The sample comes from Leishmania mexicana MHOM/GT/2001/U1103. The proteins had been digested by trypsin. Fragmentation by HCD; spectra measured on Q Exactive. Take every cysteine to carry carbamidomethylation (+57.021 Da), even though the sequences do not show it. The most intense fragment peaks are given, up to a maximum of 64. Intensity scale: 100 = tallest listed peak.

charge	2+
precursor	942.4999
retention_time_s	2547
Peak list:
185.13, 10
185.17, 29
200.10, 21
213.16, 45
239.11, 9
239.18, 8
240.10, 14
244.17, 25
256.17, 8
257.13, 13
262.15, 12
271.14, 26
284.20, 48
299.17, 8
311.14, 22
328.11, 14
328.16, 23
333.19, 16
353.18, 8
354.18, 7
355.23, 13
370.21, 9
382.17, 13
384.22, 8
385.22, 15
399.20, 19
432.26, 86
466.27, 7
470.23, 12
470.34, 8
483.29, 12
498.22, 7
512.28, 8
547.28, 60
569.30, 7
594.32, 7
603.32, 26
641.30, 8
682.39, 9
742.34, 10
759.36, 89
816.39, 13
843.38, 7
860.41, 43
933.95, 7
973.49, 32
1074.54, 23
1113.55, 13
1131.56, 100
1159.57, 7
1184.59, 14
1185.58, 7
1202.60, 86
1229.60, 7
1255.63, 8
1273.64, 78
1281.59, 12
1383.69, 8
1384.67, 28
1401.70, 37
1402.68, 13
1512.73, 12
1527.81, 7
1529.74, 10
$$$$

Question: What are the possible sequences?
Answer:
* VLAAQQAAGTLTPDDVASR (99%)

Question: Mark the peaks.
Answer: y2 +SR = 262.15, y3 +A = 333.19, y4 +V = 432.26, y5 +D = 547.28, y7 +PD = 759.36, y8 +T = 860.41, y9 +L = 973.49, y10 +T = 1074.54, y11 +G = 1131.56, y12 +A = 1202.60, y13 +A = 1273.64, y14 +Q = 1401.70, y15 +Q = 1529.74, b2 +VL = 213.16, b3 +A = 284.20, b4 +A = 355.23, b5 +Q = 483.29, b7 +QA = 682.39, y7-NH3 = 742.34, y8-NH3 = 843.38, y11-H2O = 1113.55, y12-H2O = 1184.59, y12-NH3 = 1185.58, y13-H2O = 1255.63, y14-H2O = 1383.69, y14-NH3 = 1384.67, y15-NH3 = 1512.73, b5-NH3 = 466.27, b6-NH3 = 594.32, a2 = 185.17, int(LA) = 185.13, int(AQ) = 200.10, int(LAA) = 256.17, int(QQ) = 257.13, int(AAQ) = 271.14, int(PDD) = 328.11, int(AQQ) = 328.16, int(LAAQ) = 384.22, int(AAQQ) = 399.20, int(PDDVA) = 498.22